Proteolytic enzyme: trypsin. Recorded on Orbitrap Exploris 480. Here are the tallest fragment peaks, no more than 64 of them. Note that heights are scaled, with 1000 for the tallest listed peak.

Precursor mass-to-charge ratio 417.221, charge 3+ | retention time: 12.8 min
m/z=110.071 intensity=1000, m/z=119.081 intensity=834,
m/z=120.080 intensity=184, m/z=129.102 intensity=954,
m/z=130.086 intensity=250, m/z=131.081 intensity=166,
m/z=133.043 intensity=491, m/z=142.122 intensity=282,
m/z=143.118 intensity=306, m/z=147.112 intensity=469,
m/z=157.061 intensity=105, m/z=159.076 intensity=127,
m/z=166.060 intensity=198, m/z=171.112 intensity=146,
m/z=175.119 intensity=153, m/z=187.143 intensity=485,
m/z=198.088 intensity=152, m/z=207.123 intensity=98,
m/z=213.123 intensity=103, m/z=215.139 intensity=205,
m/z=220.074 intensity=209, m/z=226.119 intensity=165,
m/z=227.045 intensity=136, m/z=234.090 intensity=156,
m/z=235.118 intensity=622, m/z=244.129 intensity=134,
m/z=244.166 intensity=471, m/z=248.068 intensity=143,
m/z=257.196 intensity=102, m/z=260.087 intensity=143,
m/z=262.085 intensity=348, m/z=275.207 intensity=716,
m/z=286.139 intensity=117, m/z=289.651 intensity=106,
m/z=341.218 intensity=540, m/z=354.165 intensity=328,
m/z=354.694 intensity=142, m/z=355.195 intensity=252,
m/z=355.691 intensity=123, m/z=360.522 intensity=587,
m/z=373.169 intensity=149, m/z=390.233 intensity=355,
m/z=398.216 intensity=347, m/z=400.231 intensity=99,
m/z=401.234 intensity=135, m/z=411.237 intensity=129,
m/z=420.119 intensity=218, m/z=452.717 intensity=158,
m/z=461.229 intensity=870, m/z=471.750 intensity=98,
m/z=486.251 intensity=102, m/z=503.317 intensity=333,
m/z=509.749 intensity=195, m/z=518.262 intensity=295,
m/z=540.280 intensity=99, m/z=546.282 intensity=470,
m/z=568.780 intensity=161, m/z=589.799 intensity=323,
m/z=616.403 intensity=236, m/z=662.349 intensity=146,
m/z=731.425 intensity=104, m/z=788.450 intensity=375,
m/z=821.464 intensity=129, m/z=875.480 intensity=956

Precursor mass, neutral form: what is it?
1248.641 Da, from (m/z − 1.00728) × 3.

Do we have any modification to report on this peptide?
Yes. To be listed: carbamidomethylation on C3.

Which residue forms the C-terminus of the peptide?
Lysine, written K.

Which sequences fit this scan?
- ITC[+57.0215]SGDLLDKK (prob. 99%)

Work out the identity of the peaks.
y1-H2O = 129.102; y1-NH3 = 130.086; Imm-C(cam) = 133.043; y1 = 147.112; a2 = 187.143; b2 = 215.139; y2-H2O = 257.196; int(SGD) = 260.087; y2 = 275.207; int(GDL) = 286.139; int(SGDL) = 373.169; y3 = 390.233; int(C[+57.0215]SGD) = 420.119; y4 = 503.317; y9-NH3²⁺ = 509.749; y9²⁺ = 518.262; y10²⁺ = 568.780; y5 = 616.403; y6 = 731.425; y7 = 788.450; y8 = 875.480

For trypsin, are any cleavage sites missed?
Cleavage was missed after K10, for a total of 1.